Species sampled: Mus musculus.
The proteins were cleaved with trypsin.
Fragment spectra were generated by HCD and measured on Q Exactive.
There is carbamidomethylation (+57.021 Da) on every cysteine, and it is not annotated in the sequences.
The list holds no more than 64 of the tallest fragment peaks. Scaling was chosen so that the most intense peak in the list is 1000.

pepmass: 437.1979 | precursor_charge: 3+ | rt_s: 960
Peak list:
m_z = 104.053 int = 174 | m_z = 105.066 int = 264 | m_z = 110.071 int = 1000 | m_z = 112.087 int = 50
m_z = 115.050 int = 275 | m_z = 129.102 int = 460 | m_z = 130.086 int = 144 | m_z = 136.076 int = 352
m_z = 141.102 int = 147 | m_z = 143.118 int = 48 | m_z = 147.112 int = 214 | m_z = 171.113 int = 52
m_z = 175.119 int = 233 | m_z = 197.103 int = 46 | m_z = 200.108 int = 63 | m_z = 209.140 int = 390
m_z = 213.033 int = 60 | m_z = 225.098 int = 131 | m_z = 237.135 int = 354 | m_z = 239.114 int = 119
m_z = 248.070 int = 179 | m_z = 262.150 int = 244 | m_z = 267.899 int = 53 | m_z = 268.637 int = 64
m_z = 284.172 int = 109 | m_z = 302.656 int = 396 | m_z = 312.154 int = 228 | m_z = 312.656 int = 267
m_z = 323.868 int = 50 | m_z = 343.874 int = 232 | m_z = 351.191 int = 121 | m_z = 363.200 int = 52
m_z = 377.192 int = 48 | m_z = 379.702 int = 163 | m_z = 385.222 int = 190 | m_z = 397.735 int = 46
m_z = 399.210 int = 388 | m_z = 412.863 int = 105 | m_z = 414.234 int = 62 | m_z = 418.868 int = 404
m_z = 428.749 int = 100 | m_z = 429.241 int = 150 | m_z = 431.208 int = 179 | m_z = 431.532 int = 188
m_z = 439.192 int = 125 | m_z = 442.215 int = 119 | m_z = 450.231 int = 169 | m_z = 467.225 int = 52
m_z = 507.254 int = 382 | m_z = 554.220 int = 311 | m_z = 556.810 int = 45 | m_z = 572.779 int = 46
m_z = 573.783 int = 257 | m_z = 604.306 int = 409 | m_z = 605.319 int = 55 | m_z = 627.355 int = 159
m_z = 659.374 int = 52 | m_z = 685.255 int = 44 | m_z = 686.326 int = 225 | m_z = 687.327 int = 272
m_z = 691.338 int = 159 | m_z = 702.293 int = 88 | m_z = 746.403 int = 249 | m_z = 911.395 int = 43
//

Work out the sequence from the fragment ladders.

From precursor m/z 437.1979 and charge 3+, the neutral mass comes to 1308.572 Da.

y ions: C-terminus first, starting mass water plus a proton (19.018):
y1 175.119: +156.101 = R
y2 262.150: +87.031 = S
y3 363.200: +101.050 = T
y4 450.231: +87.031 = S
y5 507.254: +57.023 = G
y6 604.306: +97.052 = P
y7 691.338: +87.032 = S
From the final y ion to the whole peptide (MH+): 618.24 = an unassigned stretch

These singly charged ions give only part of the sequence: [618.24]SPGSTSR.

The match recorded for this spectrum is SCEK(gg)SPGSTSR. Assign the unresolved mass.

SC(cam)EK(gg) weighs 618.243, for the gap of 618.24.
Peptide mass: 1308.573 Da (calculated).

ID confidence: 99%
Fragment ions: 112.087 = Imm-R-17, 175.119 = y1, 248.070 = b2, 262.150 = y2, 302.656 = y6^2+, 363.200 = y3, 450.231 = y4, 507.254 = y5, 604.306 = y6, 691.338 = y7